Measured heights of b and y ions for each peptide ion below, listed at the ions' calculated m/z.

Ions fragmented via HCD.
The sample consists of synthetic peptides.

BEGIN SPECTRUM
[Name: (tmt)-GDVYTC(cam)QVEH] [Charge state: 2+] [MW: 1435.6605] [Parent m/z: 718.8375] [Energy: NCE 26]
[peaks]
156.077 1.00 <y1>
285.119 0.45 <y2>
287.192 0.01 <b1>
384.188 0.15 <y3>
402.219 0.12 <b2>
501.287 0.08 <b3>
512.246 0.03 <y4>
664.350 0.20 <b4>
672.277 0.04 <y5>
765.398 0.18 <b5>
773.325 0.03 <y6>
925.429 0.10 <b6>
936.388 0.02 <y7>
1035.456 0.03 <y8>
1053.487 0.27 <b7>
1152.556 0.34 <b8>
1281.598 0.50 <b9>
END SPECTRUM

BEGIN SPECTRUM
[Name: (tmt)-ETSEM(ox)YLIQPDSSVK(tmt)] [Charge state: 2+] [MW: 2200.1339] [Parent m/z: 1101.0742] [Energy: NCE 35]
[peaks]
359.213 0.24 <b1>
376.276 0.52 <y1>
460.260 0.13 <b2>
475.344 0.13 <y2>
547.292 0.11 <b3>
562.376 0.13 <y3>
649.408 0.61 <y4>
676.335 0.32 <b4>
764.435 0.05 <y5>
823.370 0.12 <b5>
861.488 1.00 <y6>
986.434 0.14 <b6>
989.547 0.26 <y7>
1099.518 0.18 <b7>
1102.631 0.16 <y8>
1212.602 0.11 <b8>
1215.715 0.09 <y9>
1340.661 0.08 <b9>
1378.778 0.05 <y10>
END SPECTRUM

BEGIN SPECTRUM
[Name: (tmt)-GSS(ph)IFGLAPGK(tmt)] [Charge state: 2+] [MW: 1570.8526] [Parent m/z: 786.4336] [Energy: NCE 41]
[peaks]
287.192 0.14 <b1>
374.224 0.15 <b2>
376.276 0.55 <y1>
530.350 1.00 <y3>
601.387 0.33 <y4>
714.471 0.04 <y5>
771.493 0.10 <y6>
918.561 0.10 <y7>
1031.645 0.03 <y8>
END SPECTRUM